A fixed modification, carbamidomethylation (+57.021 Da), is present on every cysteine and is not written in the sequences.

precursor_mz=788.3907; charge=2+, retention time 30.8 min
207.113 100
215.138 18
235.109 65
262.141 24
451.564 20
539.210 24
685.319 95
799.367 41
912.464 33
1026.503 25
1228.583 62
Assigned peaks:
ion	m/z
y2 +DK	262.141
y5 +PYY	685.319
y6 +N	799.367
y7 +I	912.464
y8 +N	1026.503
y10 +TT	1228.583
b2 +SF	235.109
a2	207.113
internal IT	215.138
Plausible peptides:
* SFITTNINPYYDK: 99%
Modifications: none
Chemical formula: C73H106N16O23
Theoretical neutral mass: 1574.7617 Da
Precursor error: +3.3 ppm
Matched intensity: 91%
Backbone bonds with an ion: 7 of 12
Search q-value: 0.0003
Neutral mass: 1574.767 Da

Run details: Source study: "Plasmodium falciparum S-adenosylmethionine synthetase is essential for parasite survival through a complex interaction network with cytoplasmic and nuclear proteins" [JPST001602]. Recorded for this sample: organism: Plasmodium falciparum; strain: NF54; extract: streptavidin pull-down of biotinylated proteins; method: nanoLC-MS/MS Orbitrap Exploris 480 DDA positive mode. Protein digestion was performed with trypsin. Fragmentation mode: HCD.